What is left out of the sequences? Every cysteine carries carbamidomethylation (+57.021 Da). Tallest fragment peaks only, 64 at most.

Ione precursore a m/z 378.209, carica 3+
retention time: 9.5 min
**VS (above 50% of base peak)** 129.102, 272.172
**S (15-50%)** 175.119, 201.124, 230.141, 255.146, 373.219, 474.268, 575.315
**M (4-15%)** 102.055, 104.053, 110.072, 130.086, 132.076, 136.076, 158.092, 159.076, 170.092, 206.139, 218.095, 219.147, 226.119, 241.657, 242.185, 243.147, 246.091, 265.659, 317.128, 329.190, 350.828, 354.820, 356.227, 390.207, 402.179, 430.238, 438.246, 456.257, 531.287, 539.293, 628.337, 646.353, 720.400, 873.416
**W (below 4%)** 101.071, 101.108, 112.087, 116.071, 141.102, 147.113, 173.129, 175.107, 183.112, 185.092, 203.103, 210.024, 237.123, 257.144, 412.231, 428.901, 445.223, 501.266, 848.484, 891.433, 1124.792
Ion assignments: y1 at 175.119; y2 at 272.172; y3 at 373.219; y4 at 474.268; y5 at 575.315; y6 at 646.353; y8 at 891.433; b2 at 242.185; b3 at 356.227; y1-NH3 at 158.092; y2-NH3 at 255.146; y4-H2O at 456.257; y6-H2O at 628.337; y8-H2O at 873.416; y9-H2O 2+ at 501.266; internal TT-CO at 175.107; internal TT-H2O at 185.092; internal TT at 203.103; internal NM-CO at 218.095; internal KN at 243.147; internal NM at 246.091; internal NMA at 317.128; internal KNMA at 445.223; K immonium at 101.108; M immonium at 104.053; R-NH3 immonium at 112.087
Suggested sequence: IKNMATTTPR (confidence 98%)
Monoisotopic mass: 1131.6070 Da
Explained intensity: 48%
Backbone bonds with an ion: 8 of 9
From protein: Leucine-rich repeat-containing protein 18 (LRRC18, Q8N456)
Residues: 224-233
Species: Homo sapiens
Precursor neutral mass: 1131.605 Da
Order not shown by the fragments: I1-K2

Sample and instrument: Organism(s): Homo sapiens. Sample details: material: ejaculated spermatozoa. Cleavage enzyme: trypsin. Spectra were acquired by HCD fragmentation.